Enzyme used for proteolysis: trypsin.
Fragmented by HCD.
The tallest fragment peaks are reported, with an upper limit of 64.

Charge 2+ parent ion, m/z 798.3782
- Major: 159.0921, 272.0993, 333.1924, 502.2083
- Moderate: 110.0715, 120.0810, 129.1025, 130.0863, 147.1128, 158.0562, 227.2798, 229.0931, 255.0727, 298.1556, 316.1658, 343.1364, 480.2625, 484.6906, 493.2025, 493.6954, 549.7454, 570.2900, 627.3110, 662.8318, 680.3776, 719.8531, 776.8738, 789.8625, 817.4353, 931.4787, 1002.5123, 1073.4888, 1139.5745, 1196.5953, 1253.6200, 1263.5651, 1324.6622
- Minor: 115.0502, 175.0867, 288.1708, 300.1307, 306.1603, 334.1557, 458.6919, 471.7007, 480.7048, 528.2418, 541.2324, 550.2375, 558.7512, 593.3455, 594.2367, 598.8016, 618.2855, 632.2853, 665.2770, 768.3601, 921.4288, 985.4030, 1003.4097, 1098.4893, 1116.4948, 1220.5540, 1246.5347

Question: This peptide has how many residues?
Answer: 14 amino acid residues.

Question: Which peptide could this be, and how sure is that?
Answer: (carb)-NNAGGHANHSLFWK
How sure: probable
Other possibilities: none close

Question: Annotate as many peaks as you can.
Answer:
ion	m/z
imm(H)	110.0715
int(GG)	115.0502
imm(F)	120.0810
y1-H2O	129.1025
y1-NH3	130.0863
y1	147.1128
b1	158.0562
imm(W)	159.0921
b2-NH3	255.0727
b2	272.0993
int(NAGG)	300.1307
int(FW-CO)	306.1603
y2-NH3	316.1658
y2	333.1924
int(FW)	334.1557
b3	343.1364
b9 2+	458.6919
y3	480.2625
b10-H2O 2+	493.2025
b10-NH3 2+	493.6954
b10 2+	502.2083
b11-H2O 2+	549.7454
b11-NH3 2+	550.2375
b11 2+	558.7512
y9 2+	570.2900
y4	593.3455
b6	594.2367
y10 2+	598.8016
y11 2+	627.3110
b12 2+	632.2853
y12 2+	662.8318
b7	665.2770
y5	680.3776
y13 2+	719.8531
prec-NH3 2+	789.8625
y6	817.4353
y7	931.4787
b10-H2O	985.4030
y8	1002.5123
b10	1003.4097
b11-H2O	1098.4893
b11	1116.4948
y9	1139.5745
y10	1196.5953
b12-NH3	1246.5347
y11	1253.6200
b12	1263.5651
y12	1324.6622

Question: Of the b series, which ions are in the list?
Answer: b1, b2, b3, b6, b7, b9, b10, b11 and b12.

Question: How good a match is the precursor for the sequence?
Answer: The mass error is +1.8 ppm, as the calculated m/z is 798.3767.